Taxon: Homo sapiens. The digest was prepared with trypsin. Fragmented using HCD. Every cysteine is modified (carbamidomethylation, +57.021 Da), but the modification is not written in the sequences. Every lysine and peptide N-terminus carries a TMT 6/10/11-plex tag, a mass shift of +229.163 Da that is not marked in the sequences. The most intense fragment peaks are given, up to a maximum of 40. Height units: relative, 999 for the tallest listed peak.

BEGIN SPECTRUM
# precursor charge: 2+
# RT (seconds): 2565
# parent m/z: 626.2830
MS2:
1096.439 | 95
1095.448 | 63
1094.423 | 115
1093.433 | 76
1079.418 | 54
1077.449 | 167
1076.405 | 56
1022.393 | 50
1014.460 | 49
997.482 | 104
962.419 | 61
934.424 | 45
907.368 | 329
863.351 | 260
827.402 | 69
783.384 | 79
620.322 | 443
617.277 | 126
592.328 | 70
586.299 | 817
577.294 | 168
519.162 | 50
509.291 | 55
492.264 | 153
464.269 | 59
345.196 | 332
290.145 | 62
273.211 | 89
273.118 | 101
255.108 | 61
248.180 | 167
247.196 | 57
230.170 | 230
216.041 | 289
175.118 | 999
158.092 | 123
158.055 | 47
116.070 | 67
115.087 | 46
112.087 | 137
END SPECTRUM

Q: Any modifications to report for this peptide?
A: Yes, it has phosphorylation on Y4.

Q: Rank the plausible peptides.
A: DFQY[Phospho]VDR (99%)

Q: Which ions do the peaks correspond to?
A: y1 (175.118); y2 (290.145); y6 (907.368); b1 (345.196); b2 (492.264); b3 (620.322); b4 (863.351); b5 (962.419); b6 (1077.449); y1-NH3 (158.092); y2-NH3 (273.118); a2 (464.269); a3 (592.328); a5 (934.424); precursor-H3PO4^2+ (577.294); precursor-H2O^2+ (617.277); internal-FQY[Phospho] (519.162); immonium R-NH3 (112.087); immonium Y(ph) (216.041); tag ion (230.170)

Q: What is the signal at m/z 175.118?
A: mz=175.118; ion=y1; description=the last residue (R), charge 1+

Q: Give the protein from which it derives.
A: Epsin-1 (EPN1, Q9Y6I3), residues 108 to 114.